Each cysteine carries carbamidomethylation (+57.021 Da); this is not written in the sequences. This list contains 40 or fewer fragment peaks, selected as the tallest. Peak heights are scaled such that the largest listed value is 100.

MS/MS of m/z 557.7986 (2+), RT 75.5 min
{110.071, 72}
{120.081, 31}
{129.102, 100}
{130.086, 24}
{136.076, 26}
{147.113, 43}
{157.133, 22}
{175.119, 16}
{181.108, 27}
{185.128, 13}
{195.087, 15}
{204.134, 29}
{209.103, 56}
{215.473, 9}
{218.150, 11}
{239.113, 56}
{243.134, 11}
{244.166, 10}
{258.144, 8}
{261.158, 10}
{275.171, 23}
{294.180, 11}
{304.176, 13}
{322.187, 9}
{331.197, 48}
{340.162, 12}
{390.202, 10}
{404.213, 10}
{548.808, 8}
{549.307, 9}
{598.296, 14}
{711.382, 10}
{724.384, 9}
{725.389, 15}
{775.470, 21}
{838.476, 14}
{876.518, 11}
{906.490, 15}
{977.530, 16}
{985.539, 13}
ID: HAIEFLEAGK
How sure: confident, 99%
Intensity explained: 64%
Backbone bonds with an ion: 8 of 9
Fragment ions: 110.071 is imm(H), 120.081 is imm(F), 129.102 is y1-H2O, 130.086 is y1-NH3, 147.113 is y1, 157.133 is AI-CO internal, 181.108 is a2, 185.128 is AI internal, 204.134 is y2, 209.103 is b2, 243.134 is IE internal, 258.144 is y3-NH3, 261.158 is FL internal, 275.171 is y3, 304.176 is b3-H2O, 322.187 is b3, 390.202 is IEF internal, 404.213 is y4, 598.296 is b5, 711.382 is b6, 906.490 is y8, 977.530 is y9

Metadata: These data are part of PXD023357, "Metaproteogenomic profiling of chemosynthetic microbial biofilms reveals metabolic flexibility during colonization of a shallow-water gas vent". Experimental condition: organism: microbial mat metagenome (Epsilon- and Gammaproteobacteria); material: filamentous microbial biofilm; setting: shallow-water marine gas vent, about 3 m depth; extract: total protein, Laemmli buffer and urea, in-gel trypsin digest; method: label-free nanoLC-MS/MS, C18, Q Exactive HF, data-dependent acquisition. Proteins were digested with trypsin.